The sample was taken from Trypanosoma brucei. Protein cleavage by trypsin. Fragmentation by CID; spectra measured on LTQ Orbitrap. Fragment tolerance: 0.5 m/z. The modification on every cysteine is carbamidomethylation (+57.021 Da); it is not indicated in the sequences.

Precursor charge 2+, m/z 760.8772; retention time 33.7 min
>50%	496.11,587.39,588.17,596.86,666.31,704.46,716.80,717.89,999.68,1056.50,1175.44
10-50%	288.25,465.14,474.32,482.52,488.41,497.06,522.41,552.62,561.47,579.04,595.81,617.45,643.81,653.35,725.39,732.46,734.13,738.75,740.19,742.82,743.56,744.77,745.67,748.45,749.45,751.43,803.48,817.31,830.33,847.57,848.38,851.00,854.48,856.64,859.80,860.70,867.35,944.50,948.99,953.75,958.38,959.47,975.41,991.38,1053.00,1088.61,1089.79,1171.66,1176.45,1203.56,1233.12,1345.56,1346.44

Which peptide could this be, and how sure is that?
(+42.01)-M(+15.99)QFGPVVSEAEIR
Estimated probability: 99%

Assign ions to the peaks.
288.25,y2
465.14,b3
488.41,y4
617.45,y5
666.31,y12 2+
704.46,y6
803.48,y7
817.31,b7
999.68,y9
1056.50,y10
1203.56,y11
1346.44,b12

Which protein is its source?
RNasePH-like protein exosome-associated protein 1 Rrp42 homologue (TbEAP1, Q4GYW4), residues 1 to 13.

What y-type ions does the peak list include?
y2, y4, y5, y6, y7, y9, y10, y11 and y12.

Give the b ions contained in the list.
b3, b7 and b12.

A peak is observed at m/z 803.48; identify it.
That's y7 at m/z 803.48, in other words the last 7 residues (VSEAEIR), charge 1+.